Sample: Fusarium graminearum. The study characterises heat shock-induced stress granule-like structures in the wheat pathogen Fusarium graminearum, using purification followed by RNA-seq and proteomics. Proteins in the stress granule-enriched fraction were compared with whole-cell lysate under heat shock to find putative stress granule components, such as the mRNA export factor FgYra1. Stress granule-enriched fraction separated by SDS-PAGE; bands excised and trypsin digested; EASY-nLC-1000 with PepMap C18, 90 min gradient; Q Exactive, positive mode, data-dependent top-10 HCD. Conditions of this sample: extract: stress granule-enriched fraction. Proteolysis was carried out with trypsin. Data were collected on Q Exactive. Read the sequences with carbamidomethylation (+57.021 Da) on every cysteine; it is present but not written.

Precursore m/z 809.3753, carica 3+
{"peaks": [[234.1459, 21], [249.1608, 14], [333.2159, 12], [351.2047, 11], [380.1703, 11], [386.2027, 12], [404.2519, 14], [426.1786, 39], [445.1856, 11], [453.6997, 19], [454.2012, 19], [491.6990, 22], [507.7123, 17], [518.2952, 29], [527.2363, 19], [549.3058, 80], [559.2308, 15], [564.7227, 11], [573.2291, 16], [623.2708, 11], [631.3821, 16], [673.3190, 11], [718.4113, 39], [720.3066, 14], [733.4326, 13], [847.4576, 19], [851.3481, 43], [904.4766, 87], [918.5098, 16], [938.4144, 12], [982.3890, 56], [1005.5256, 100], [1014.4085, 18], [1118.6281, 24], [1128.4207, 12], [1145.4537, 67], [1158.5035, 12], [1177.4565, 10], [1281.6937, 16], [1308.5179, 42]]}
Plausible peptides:
1) MPEHQNNMYYITGESINAVSK [near certain]
Formula: C104H160N28O35S2
Monoisotopic mass: 2425.1042 Da
Mass error: -0.1 ppm
Intensity explained: 65%
Bonds covered: 13 of 20
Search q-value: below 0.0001
Species: Gibberella zeae
Fragment assignments:
mz,ion
234.1459,y2 +SK
333.2159,y3 +V
404.2519,y4 +A
518.2952,y5 +N
631.3821,y6 +I
718.4113,y7 +S
847.4576,y8 +E
904.4766,y9 +G
1005.5256,y10 +T
851.3481,b7
426.1786,b7^2
982.3890,b8 +M
491.6990,b8^2
1145.4537,b9 +Y
573.2291,b9^2
1308.5179,b10 +Y
1128.4207,b9-NH3
564.7227,b9-NH3^2
386.2027,int SINA
720.3066,int PEHQNN
Probably mixed in: NQHFPQEGYGYSTGQAIPTFGK [z=3] - y3 351.2047, b3 380.1703, b4 527.2363, y5 549.3058, y9 918.5098, b8 938.4144, b10 1158.5035